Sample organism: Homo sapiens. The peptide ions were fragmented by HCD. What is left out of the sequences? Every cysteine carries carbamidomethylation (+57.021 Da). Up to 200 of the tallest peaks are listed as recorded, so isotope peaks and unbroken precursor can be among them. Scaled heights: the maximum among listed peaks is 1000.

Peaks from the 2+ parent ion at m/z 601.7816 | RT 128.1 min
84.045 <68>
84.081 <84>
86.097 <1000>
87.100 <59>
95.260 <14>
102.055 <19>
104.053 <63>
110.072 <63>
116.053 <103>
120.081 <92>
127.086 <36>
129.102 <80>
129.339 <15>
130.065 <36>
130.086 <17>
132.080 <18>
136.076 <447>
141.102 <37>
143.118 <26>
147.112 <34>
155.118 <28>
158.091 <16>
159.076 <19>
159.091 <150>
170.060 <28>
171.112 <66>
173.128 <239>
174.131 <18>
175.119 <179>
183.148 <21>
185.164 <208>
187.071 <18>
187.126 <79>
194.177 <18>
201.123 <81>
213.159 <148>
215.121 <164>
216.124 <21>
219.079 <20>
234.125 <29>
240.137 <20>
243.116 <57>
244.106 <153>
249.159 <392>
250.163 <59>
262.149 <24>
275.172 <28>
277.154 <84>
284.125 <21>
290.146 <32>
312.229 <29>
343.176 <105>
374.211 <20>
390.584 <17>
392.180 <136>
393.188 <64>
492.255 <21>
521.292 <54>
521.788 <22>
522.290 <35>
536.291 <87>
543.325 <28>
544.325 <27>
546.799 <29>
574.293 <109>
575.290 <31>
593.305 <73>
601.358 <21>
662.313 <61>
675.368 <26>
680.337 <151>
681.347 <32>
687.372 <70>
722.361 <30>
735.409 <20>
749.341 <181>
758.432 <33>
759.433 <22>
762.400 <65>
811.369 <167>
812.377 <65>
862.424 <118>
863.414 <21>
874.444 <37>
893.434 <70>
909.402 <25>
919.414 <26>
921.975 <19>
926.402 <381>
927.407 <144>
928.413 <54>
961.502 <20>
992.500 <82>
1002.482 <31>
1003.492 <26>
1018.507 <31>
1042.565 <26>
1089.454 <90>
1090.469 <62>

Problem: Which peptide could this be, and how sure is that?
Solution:
- IYDMSTVMSR - 99%

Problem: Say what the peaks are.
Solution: Imm-L/I (86.10); Imm-L/I 13C (87.10); Imm-M (104.05); Imm-Y (136.08); y(1)-NH3 (158.09); y(1) (175.12); int MS (219.08); a(2) (249.16); a(2) 13C (250.16); y(2) (262.15); b(2) (277.15); b(3) (392.18); y(4) (492.26); y(5) (593.31); y(6) (680.34); y(6) 13C (681.35); y(7) (811.37); y(7) 13C (812.38); y(8) (926.40); y(8) 13C (927.41); y(8) 13C2 (928.41); y(9) (1089.45)
Probably mixed in: SLEDALAEAQR, 2+, precursor 601.80. Ions: b(2) (201.12); y(3) (374.21); y(5) (574.29); y(6) (687.37); y(9) (1002.48)